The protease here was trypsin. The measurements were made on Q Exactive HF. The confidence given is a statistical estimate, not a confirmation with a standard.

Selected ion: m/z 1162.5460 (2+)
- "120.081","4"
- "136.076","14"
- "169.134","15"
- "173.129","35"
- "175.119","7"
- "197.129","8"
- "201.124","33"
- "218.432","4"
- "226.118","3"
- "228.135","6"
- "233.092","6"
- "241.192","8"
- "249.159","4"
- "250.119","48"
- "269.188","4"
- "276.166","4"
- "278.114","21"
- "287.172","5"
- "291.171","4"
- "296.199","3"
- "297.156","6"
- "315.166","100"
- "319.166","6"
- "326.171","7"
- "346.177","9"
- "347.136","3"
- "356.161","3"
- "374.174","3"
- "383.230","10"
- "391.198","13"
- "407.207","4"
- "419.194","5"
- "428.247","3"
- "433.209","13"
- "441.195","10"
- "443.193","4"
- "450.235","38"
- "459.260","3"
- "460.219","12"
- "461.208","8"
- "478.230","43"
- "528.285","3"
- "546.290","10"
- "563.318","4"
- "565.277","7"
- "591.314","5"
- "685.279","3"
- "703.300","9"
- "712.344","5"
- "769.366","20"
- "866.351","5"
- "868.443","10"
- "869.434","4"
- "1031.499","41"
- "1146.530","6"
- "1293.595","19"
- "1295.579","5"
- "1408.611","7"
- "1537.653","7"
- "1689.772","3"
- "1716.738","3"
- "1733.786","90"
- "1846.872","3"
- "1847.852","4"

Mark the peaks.
120.08 = immonium F, 136.08 = immonium Y, 169.13 = int. PV-CO, 173.13 = a2, 175.12 = y1, 197.13 = int. PV, 201.12 = b2, 228.14 = int. LN, 250.12 = int. NY-CO, 276.17 = y2, 278.11 = int. NY, 287.17 = a3, 297.16 = b3-H2O, 315.17 = b3, 326.17 = int. PVE, 391.20 = int. LNY, 407.21 = y3, 441.20 = int. PVED, 450.24 = a4, 460.22 = b4-H2O, 461.21 = b4-NH3, 478.23 = b4, 563.32 = a5, 565.28 = y5, 591.31 = b5, 712.34 = y6, 769.37 = y7, 868.44 = y8, 1031.50 = b9, 1146.53 = y10, 1293.60 = b11, 1408.61 = y12, 1537.65 = y13, 1733.79 = y15, 1846.87 = y16

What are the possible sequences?
SLNYIPVEDFDYVGFGTMTR (firm)